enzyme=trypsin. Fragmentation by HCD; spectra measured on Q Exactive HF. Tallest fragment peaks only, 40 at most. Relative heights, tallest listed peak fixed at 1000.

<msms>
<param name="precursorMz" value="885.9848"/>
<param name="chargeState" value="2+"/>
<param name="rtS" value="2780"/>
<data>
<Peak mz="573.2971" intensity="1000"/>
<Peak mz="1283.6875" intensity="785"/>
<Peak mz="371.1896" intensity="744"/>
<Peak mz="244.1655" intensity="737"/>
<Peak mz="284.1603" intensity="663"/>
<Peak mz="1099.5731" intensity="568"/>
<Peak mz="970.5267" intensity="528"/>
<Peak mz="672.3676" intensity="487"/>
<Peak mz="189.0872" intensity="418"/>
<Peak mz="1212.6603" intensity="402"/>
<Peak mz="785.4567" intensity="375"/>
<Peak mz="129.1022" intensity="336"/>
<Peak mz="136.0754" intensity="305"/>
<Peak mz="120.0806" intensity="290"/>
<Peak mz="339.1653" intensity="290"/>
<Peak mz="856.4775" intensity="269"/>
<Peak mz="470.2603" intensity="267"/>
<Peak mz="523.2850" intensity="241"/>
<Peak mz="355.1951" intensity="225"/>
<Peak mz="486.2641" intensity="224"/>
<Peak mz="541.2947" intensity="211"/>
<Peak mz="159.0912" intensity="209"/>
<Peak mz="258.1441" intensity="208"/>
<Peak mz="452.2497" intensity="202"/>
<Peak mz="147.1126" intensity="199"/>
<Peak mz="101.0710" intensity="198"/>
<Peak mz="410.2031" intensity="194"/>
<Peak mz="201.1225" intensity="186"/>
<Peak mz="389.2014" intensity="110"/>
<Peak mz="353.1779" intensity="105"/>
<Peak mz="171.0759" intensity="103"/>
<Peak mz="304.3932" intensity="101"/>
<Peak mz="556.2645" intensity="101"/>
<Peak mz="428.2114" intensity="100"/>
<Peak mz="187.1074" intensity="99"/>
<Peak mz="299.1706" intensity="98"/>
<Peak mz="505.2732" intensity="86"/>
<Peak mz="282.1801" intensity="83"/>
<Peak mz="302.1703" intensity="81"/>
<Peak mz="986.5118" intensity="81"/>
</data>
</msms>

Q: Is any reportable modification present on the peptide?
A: No reportable modification.

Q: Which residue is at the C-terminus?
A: K, lysine.

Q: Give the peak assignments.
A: 147.1126: y1 | 244.1655: y2 | 486.2641: y4 | 573.2971: y5 | 672.3676: y6 | 785.4567: y7 | 856.4775: y8 | 970.5267: y9 | 1099.5731: y10 | 1212.6603: y11 | 1283.6875: y12 | 189.0872: b2 | 302.1703: b3 | 389.2014: b4 | 986.5118: b10 | 129.1022: y1-H2O | 355.1951: y3-NH3 | 556.2645: y5-NH3 | 171.0759: b2-H2O | 284.1603: b3-H2O | 371.1896: b4-H2O | 470.2603: b5-H2O | 541.2947: b6-H2O | 187.1074: int. SV | 201.1225: int. IS | 258.1441: int. SVA | 299.1706: int. NAL | 428.2114: int. ALEN | 101.0710: immonium Q

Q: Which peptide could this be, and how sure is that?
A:
* STISVALENALVSNQPK [99%]

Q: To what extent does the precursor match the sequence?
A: Calculated m/z 885.9834 implies an error of +1.5 ppm.

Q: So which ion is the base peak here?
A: m/z 573.2971 is due to y5, that is, the last 5 residues (SNQPK), charge 1+.

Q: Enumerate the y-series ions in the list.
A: y1, y2, y4, y5, y6, y7, y8, y9, y10, y11 and y12.